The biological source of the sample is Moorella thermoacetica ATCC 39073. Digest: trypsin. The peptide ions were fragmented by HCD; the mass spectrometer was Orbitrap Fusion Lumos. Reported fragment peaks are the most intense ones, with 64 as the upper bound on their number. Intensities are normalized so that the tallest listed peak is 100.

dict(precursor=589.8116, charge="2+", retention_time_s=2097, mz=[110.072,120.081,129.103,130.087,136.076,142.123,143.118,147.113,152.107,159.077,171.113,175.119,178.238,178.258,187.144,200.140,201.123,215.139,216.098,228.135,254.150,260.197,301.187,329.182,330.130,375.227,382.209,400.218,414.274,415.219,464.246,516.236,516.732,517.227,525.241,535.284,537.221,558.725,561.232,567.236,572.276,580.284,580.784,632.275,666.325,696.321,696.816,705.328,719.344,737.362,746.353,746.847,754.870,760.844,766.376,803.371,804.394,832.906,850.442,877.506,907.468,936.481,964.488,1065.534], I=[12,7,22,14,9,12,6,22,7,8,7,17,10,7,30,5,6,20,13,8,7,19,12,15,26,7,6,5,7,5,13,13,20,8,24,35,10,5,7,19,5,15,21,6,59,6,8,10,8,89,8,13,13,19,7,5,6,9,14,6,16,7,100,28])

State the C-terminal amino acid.
Residue: arginine (R).

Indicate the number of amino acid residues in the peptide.
A total of 12 residues.

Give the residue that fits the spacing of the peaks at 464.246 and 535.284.
Subtraction gives 71.038, which matches the residue mass of alanine (A) (71.037).

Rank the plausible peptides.
LTGGLAMASTTR
Match probability: 99%

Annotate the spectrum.
143.12  GL-CO internal
159.08  TG internal
171.11  GL internal
175.12  y1
187.14  a2
215.14  b2
216.10  TGG internal
228.14  GGL internal
254.15  b3-H2O
301.19  a4
329.18  b4
464.25  y4
535.28  y5
666.33  y6
737.36  y7
850.44  y8
907.47  y9
964.49  y10
1065.53  y11

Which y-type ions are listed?
y1, y4, y5, y6, y7, y8, y9, y10 and y11.

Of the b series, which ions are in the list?
b2 and b4.

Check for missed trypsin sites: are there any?
Count: 0.

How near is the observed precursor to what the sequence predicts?
Computed m/z 589.8135, giving -3.3 ppm error.